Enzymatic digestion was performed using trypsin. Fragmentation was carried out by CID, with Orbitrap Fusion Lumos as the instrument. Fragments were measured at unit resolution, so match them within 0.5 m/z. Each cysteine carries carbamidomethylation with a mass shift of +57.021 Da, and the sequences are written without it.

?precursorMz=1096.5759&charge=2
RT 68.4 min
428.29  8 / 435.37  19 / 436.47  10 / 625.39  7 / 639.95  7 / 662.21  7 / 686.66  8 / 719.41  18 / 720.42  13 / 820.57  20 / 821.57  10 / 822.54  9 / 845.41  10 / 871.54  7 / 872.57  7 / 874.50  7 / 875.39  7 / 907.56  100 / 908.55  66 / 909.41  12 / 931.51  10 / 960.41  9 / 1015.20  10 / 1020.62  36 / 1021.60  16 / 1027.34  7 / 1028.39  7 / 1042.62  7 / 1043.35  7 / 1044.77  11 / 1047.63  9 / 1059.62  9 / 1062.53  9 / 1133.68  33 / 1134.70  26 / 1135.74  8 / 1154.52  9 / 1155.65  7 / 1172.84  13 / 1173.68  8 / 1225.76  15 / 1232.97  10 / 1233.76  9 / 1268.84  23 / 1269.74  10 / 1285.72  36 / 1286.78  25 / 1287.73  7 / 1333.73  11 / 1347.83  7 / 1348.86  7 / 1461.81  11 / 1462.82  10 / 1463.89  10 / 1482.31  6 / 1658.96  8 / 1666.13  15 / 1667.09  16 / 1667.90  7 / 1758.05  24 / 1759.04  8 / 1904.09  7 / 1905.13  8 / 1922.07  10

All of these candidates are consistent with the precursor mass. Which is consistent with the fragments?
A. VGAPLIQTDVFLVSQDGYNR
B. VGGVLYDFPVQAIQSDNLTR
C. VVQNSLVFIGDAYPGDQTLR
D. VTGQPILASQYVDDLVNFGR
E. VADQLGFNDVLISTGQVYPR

It's E: VADQLGFNDVLISTGQVYPR.

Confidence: 99%
Identified fragments: 435.37 [y3]; 719.41 [y6]; 820.57 [y7]; 907.56 [y8]; 1020.62 [y9]; 1133.68 [y10]; 1232.97 [y11]; 1347.83 [y12]; 1461.81 [y13]; 1666.13 [y15]; 845.41 [b8]; 960.41 [b9]; 1059.62 [b10]; 1285.72 [b12]; 1658.96 [b16]; 1758.05 [b17]; 1042.62 [b10-NH3]; 1268.84 [b12-NH3]; 1904.09 [b18-NH3]; 821.57 [y7 isotope]; 908.55 [y8 isotope]; 1021.60 [y9 isotope]; 1134.70 [y10 isotope]; 1269.74 [b12-NH3 isotope]; 1286.78 [b12 isotope]; 1348.86 [y12 isotope]; 1462.82 [y13 isotope]; 1667.09 [y15 isotope]; 1759.04 [b17 isotope]; 1905.13 [b18-NH3 isotope]